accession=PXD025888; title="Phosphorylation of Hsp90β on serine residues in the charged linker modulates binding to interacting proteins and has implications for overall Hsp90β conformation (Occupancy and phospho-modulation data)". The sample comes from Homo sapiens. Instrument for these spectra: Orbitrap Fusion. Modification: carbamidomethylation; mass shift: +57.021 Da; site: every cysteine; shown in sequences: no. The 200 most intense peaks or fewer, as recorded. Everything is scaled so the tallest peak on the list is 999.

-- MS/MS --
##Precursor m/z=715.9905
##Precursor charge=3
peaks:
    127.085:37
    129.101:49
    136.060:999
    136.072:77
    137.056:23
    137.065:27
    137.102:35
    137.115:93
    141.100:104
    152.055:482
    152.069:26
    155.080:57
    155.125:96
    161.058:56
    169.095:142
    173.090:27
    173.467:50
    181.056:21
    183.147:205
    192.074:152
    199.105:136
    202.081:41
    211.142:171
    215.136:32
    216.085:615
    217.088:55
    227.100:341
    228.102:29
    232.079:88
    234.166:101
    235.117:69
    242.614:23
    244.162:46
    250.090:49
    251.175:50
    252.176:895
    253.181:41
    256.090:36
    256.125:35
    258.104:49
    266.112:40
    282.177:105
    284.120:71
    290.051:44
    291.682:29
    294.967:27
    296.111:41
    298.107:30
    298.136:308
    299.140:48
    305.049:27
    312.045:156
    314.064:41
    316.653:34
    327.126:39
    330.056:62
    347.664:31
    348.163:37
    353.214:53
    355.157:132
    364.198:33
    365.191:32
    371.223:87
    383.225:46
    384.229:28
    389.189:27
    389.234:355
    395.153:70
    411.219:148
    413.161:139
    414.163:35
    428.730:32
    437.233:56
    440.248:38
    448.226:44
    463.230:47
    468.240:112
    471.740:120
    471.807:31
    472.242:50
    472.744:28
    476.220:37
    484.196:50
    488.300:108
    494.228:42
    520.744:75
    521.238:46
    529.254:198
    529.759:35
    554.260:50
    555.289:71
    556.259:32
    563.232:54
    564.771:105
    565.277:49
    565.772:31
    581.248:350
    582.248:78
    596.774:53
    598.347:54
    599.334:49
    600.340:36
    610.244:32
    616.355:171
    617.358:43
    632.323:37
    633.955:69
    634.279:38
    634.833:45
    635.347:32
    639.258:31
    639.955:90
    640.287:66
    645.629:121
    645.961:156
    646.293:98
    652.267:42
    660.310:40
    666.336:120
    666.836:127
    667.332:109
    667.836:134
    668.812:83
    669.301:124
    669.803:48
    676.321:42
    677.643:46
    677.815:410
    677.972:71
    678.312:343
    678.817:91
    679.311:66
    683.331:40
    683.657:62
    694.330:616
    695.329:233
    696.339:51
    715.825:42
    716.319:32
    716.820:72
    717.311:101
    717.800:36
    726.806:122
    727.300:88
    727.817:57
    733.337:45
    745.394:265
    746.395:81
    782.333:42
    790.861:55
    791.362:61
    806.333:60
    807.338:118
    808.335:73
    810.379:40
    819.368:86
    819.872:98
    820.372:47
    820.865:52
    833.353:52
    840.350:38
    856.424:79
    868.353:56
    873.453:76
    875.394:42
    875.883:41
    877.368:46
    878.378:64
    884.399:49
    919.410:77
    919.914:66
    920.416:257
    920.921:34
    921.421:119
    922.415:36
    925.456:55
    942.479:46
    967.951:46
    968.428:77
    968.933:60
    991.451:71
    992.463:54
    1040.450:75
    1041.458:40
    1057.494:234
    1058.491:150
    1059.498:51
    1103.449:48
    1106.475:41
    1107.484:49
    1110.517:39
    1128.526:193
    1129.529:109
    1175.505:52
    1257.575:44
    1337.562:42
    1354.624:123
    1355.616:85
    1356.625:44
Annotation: y1 155.125; y2 252.176; y3 389.234; y4 488.300; y5 616.355; y6 745.394; y7 873.453; y7^2 437.233; y8 1040.450; y12^2 726.806; y15^2 868.353; b2 211.142; b3 282.177; b4 411.219; b5 468.240; b7 694.330; b9 920.416; b10 991.451; b11 1106.475; y1-18 137.115; y2-18 234.166; y3-18 371.223; y5-17 599.334; y6-18^2 364.198; y7-17 856.424; y8-98 942.479; y8-98^2 471.740; y9-98 1057.494; y9-98^2 529.254; y10-98 1128.526; y10-98^2 564.771; y11-98 1257.575; y12-98 1354.624; y12-98^2 677.815; y12-18^2 717.800; y14-98^2 790.861; y15-98^2 819.368; y17-98^2 919.410; y18-98^2 967.951; b7-18 676.321; b12-98 1175.505; a2 183.147; a4 383.225; a5 440.248; a7 666.336; precursor-98^3 683.331; internal GP-28 127.085; internal PA-28 141.100; internal GP 155.080; internal PA 169.095; internal PE-28 199.105; internal PE 227.100; internal HP 235.117; internal QE 258.104; internal EGP-18 266.112; internal EGP 284.120; internal PAE 298.136; internal PAEG 355.157; internal QVH 365.191; internal EGPE 413.161; internal EQVH 494.228; internal PAEGPE 581.248; internal PEPEAD 639.258; internal PE+i 228.102; y2+i 253.181; internal PAE+i 299.140; internal EGPE+i 414.163; y8-98^2+i 472.242; y8-98^2+2i 472.744; y9-98^2+i 529.759; y10-98^2+i 565.277; y10-98^2+2i 565.772; internal PAEGPE+i 582.248; y5-17+i 600.340; y5+i 617.358; y12-98^2+i 678.312; y12-98^2+2i 678.817; y12-98^2+3i 679.311; precursor-98^3+i 683.657; b7+i 695.329; b7+2i 696.339; y12^2+i 727.300; y6+i 746.395; y14-98^2+i 791.362; y15-98^2+i 819.872; y15-98^2+2i 820.372; y15-98^2+3i 820.865; y17-98^2+i 919.914; b9+i 921.421; b9+2i 922.415; b10+i 992.463; y8+i 1041.458; y9-98+i 1058.491; y9-98+2i 1059.498; b11+i 1107.484; y10-98+i 1129.529; y12-98+i 1355.616; y12-98+2i 1356.625
ID: LPAEGPEPEADS(+79.97)QEQVHPK(+8.01)
P(correct): 99%
Next best: nothing close
Formula: C82[13C]6H137N22[15N]2O36P; Theoretical neutral mass: 2144.9507 Da; Mass error: -0.5 ppm; Bonds covered: 15 of 18; Protein's organism: Homo sapiens